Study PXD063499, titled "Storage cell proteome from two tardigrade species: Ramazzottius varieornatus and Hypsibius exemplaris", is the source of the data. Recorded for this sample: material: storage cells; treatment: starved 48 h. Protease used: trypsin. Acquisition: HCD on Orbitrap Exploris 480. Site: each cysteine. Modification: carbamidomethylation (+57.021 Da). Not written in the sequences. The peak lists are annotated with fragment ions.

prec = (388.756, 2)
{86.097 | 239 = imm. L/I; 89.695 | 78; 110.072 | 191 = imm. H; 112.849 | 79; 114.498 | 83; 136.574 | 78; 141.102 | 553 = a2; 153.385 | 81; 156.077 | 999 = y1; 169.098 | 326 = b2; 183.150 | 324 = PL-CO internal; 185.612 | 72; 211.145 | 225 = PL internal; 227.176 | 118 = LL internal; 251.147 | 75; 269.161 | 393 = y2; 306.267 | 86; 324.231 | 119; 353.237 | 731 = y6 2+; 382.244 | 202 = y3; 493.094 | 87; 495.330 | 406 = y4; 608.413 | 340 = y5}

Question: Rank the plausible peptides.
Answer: APLLLLH (99%)

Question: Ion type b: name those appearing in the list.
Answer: b2.

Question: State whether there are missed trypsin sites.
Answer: None present.